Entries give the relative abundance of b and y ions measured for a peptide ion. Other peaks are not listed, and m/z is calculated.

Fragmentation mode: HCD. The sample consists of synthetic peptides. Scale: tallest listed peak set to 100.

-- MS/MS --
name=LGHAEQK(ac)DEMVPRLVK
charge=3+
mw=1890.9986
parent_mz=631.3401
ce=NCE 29
147.113   25% y_1
171.113   3% b_2
306.713   15% y_5(2+)
308.172   26% b_3
356.247   5% y_6(2+)
379.209   10% b_4
421.768   4% y_7(2+)
461.225   24% b_8(2+)
486.289   11% y_8(2+)
508.251   9% b_5
525.746   36% b_9(2+)
591.266   12% b_10(2+)
612.419   100% y_5
628.855   4% y_10(2+)
636.310   16% b_6
692.884   3% y_11(2+)
711.488   30% y_6
757.406   17% y_12(2+)
767.378   9% b_13(2+)
792.924   24% y_13(2+)
806.416   10% b_7
823.920   12% b_14(2+)
842.528   29% y_7
861.454   4% y_14(2+)
873.454   13% b_15(2+)
921.442   18% b_8
971.571   16% y_8
1050.485   21% b_9
1086.598   14% y_9
1181.526   12% b_10

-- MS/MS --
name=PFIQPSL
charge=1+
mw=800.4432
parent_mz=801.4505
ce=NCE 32
219.134   17% y_2
245.128   100% b_2
316.187   34% y_3
358.213   55% b_3
444.245   6% y_4
486.271   48% b_4
583.324   4% b_5
670.356   1% b_6

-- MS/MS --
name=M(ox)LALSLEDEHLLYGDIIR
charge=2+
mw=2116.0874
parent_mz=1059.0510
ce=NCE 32
175.119   29% y_1
261.127   91% b_2
288.203   9% y_2
332.164   100% b_3
401.287   41% y_3
445.248   18% b_4
516.314   5% y_4
532.280   6% b_5
573.336   38% y_5
736.399   50% y_6
849.483   43% y_7
928.991   5% y_16(2+)
962.567   30% y_8
1099.626   28% y_9
1228.668   23% y_10
1343.695   24% y_11
1472.738   21% y_12
1585.822   13% y_13
1672.854   17% y_14
1785.938   6% y_15

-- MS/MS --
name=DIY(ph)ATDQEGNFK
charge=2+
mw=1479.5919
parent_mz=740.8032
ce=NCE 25
147.113   9% y_1
229.118   33% b_2
465.246   11% y_4
472.148   50% b_3
543.185   10% b_4
594.288   10% y_5
626.748   14% y_10(2+)
722.347   36% y_6
837.374   13% y_7
938.421   45% y_8
1009.458   54% y_9
1252.488   100% y_10

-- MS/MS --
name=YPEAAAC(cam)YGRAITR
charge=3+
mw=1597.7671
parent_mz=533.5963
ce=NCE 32
175.119   5% y_1
261.123   7% b_2
390.166   2% b_3
418.741   1% y_7(2+)
460.288   1% y_4
498.756   3% y_8(2+)
534.274   17% y_9(2+)
569.793   26% y_10(2+)
605.311   80% y_11(2+)
669.833   100% y_12(2+)
718.359   45% y_13(2+)

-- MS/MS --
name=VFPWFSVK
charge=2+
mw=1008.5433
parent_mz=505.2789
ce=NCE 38
147.113   72% y_1
246.181   35% y_2
247.144   24% b_2
333.213   82% y_3
382.211   51% y_6(2+)
480.282   100% y_4
666.361   92% y_5
763.414   98% y_6

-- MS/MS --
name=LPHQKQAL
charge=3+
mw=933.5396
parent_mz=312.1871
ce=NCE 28
132.102   37% y_1
203.139   25% y_2
211.144   2% b_2
331.198   12% y_3
348.203   4% b_3
362.709   100% y_6(2+)
366.711   3% b_6(2+)
402.230   10% b_7(2+)
411.235   83% y_7(2+)
459.293   17% y_4
476.262   1% b_4
587.351   24% y_5
724.410   28% y_6

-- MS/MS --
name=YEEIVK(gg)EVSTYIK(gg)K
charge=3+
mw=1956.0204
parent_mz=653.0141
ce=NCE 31
147.113   14% y_1
293.113   80% b_2
333.203   3% y_4(2+)
383.727   6% y_5(2+)
389.251   52% y_2
422.156   53% b_3
427.243   3% y_6(2+)
502.335   35% y_3
535.240   24% b_4
634.308   13% b_5
662.367   39% y_9(2+)
665.398   43% y_4
711.901   41% y_10(2+)
766.446   34% y_5
768.443   16% y_11(2+)
832.965   19% y_12(2+)
853.478   100% y_6
897.486   14% y_13(2+)
952.546   29% y_7
1005.489   13% b_7
1081.589   30% y_8
1323.727   6% y_9

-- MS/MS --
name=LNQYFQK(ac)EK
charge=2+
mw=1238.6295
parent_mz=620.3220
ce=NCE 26
147.113   10% y_1
228.134   48% b_2
276.155   10% y_2
356.193   39% b_3
361.198   5% y_5(2+)
442.729   2% y_6(2+)
446.261   34% y_3
506.759   19% y_7(2+)
519.256   9% b_4
563.780   20% y_8(2+)
574.320   38% y_4
666.325   3% b_5
721.388   100% y_5
794.383   1% b_6
884.451   91% y_6
964.489   1% b_7
1012.510   56% y_7
1093.531   2% b_8
1126.553   14% y_8

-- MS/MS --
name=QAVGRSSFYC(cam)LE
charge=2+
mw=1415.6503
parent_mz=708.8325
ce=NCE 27
148.060   34% y_1
200.103   28% b_2
261.145   77% y_2
299.171   17% b_3
417.217   3% b_8(2+)
421.175   50% y_3
498.749   13% b_9(2+)
512.294   5% b_5
578.764   51% b_10(2+)
584.238   15% y_4
599.326   3% b_6
609.285   2% y_10(2+)
635.306   10% b_11(2+)
686.358   13% b_7
731.307   2% y_5
833.426   43% b_8
905.371   2% y_7
996.490   100% b_9
1061.472   4% y_8
1118.494   36% y_9
1156.520   74% b_10
1217.562   45% y_10
1269.604   11% b_11
1288.599   10% y_11

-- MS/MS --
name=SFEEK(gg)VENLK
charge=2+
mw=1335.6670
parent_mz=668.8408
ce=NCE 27
147.113   28% y_1
235.108   85% b_2
260.197   22% y_2
364.150   37% b_3
374.240   40% y_3
422.748   7% y_6(2+)
487.269   14% y_7(2+)
493.193   15% b_4
503.282   67% y_4
539.246   1% b_8(2+)
551.791   67% y_8(2+)
602.351   79% y_5
625.325   36% y_9(2+)
735.331   25% b_5
834.399   22% b_6
844.489   63% y_6
963.442   15% b_7
973.531   79% y_7
1077.485   7% b_8
1102.574   100% y_8
1190.569   15% b_9

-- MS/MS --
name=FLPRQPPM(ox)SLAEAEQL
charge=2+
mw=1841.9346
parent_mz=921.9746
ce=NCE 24
132.102   2% y_1
260.160   31% y_2
261.160   14% b_2
389.203   10% y_3
460.240   6% y_4
514.314   9% b_4
535.776   2% b_9(2+)
589.283   6% y_5
592.318   5% b_10(2+)
627.837   8% b_11(2+)
642.372   38% b_5
660.320   8% y_6
692.358   16% b_12(2+)
727.877   19% b_13(2+)
739.425   4% b_6
791.898   85% y_14(2+)
792.398   100% b_14(2+)
856.427   23% b_15(2+)
860.436   2% y_8
983.513   4% b_8
1104.524   3% y_10
1183.629   16% b_10
1201.577   16% y_11
1254.666   12% b_11
1329.635   2% y_12
1383.709   12% b_12
1454.746   12% b_13
1582.789   7% y_14
1583.789   23% b_14

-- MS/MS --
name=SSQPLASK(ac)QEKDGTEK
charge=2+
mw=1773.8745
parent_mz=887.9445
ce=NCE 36
147.113   11% y_1
175.071   11% b_2
276.155   9% y_2
303.130   10% b_3
377.203   9% y_3
400.183   14% b_4
434.225   44% y_4
549.251   30% y_5
631.815   28% y_11(2+)
677.346   44% y_6
736.883   88% y_13(2+)
806.389   38% y_7
934.448   10% y_8
1104.553   14% y_9
1191.585   86% y_10
1262.622   100% y_11
1375.706   11% y_12
1472.759   66% y_13

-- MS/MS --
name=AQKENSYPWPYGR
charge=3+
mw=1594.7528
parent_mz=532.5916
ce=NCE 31
175.119   4% y_1
200.103   5% b_2
232.140   2% y_2
246.632   10% y_4(2+)
388.198   19% y_6(2+)
395.204   6% y_3
459.719   1% b_8(2+)
492.257   100% y_4
571.283   1% b_5
658.315   10% b_6
678.336   16% y_5
775.389   64% y_6
821.379   9% b_7
918.432   2% b_8